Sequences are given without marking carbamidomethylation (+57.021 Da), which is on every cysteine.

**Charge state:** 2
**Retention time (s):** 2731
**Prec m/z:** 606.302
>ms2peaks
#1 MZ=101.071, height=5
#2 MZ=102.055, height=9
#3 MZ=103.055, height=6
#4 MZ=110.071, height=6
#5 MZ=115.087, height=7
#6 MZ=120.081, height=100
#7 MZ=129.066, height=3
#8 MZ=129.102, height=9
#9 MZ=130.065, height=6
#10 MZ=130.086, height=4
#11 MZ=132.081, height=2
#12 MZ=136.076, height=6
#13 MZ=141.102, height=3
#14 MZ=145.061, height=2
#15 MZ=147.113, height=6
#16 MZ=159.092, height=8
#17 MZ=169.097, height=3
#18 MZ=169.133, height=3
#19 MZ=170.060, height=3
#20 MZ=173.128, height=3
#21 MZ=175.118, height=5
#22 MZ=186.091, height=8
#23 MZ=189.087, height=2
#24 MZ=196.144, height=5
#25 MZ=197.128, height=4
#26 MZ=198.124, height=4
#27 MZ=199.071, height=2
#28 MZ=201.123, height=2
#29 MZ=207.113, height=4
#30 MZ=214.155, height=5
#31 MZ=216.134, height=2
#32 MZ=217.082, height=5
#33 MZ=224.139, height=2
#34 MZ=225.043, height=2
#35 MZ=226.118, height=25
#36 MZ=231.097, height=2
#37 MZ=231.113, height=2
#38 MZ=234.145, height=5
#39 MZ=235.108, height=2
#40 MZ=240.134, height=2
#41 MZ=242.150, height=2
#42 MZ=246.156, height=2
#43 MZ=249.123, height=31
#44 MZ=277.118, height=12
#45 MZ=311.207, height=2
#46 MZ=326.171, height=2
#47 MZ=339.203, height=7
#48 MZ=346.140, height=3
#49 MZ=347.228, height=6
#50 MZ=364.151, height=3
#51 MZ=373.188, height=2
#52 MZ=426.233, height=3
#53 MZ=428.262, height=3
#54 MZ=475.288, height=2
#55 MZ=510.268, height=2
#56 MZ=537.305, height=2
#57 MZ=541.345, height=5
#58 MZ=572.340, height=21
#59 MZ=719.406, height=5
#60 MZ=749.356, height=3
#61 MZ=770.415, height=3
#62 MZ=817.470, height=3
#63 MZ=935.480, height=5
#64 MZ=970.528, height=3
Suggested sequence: FESEFPQISK [firm]
PTMs: none
Matched intensity: 70%
Bonds covered: 8 of 9
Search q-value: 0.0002
Order not fixed by the main ion series: F1-E2
Marked peaks: 101.071 [imm. Q] | 102.055 [imm. E] | 120.081 [imm. F] | 129.102 [y1-18] | 130.086 [y1-17] | 147.113 [y1] | 173.128 [int IS-28] | 189.087 [int ES-28] | 198.124 [int PQ-28] | 199.071 [int ES-18] | 201.123 [int IS] | 214.155 [int QI-28] | 216.134 [y2-18] | 217.082 [int ES] | 226.118 [int PQ] | 234.145 [y2] | 242.150 [int QI] | 249.123 [a2] | 277.118 [b2] | 339.203 [int PQI] | 346.140 [b3-18] | 347.228 [y3] | 364.151 [b3] | 373.188 [int FPQ] | 426.233 [int PQIS] | 475.288 [y4] | 572.340 [y5] | 719.406 [y6] | 935.480 [y8]

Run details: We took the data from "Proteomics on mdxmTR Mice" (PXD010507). Material from Mus musculus was analysed. Label-free proteomics of skeletal muscle from mdxmTR mice, a Duchenne muscular dystrophy model lacking dystrophin and the telomerase RNA component. Recorded for this sample: strain: mdxmTR; material: skeletal muscle. Protease used: trypsin. Which instrument? Q Exactive.